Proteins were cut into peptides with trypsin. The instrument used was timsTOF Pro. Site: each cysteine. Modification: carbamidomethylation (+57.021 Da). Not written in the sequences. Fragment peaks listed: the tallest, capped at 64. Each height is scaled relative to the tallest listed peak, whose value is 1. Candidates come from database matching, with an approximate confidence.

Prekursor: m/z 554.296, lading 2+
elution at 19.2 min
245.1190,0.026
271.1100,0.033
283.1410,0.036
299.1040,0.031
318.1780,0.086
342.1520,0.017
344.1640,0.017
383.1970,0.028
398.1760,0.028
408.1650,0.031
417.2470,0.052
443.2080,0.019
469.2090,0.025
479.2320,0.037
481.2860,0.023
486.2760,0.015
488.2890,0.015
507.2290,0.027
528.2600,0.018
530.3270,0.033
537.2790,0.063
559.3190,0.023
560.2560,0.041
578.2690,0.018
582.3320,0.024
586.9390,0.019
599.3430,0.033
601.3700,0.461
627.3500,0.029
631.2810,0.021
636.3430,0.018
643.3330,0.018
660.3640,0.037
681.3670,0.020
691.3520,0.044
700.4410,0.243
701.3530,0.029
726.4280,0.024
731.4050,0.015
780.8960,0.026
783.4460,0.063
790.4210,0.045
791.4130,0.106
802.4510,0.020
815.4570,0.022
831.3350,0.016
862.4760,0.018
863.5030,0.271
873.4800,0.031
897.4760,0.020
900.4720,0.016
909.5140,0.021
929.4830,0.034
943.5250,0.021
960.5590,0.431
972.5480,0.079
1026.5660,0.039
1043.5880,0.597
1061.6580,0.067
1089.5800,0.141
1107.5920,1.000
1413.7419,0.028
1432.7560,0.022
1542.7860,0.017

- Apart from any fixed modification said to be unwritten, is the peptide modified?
  Yes, the peptide bears oxidation on M1.

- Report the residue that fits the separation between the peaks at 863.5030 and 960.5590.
  Taking the difference yields 97.0560, in agreement with proline (P), residue mass 97.0528.

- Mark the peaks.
  y3 +GNK at 318.1780; y4 +V at 417.2470; y5 +L at 530.3270; y6 +A at 601.3700; y7 +V at 700.4410; y8 +Y at 863.5030; y9 +P at 960.5590; b3 +M(+15.99)PY at 408.1650; b4 +V at 507.2290; b5 +A at 578.2690; b6 +L at 691.3520; b7 +V at 790.4210; y9-NH3 at 943.5250; b3-CH4SO at 344.1640; b5-H2O at 560.2560; b6-CH4SO at 627.3500; b8-CH4SO at 783.4460; a4 at 479.2320; precursor at 1107.5920

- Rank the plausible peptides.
  M(+15.99)PYVALVGNK (confident, 99%)

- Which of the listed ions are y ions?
  y3, y4, y5, y6, y7, y8 and y9.

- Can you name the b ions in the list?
  b3, b4, b5, b6 and b7.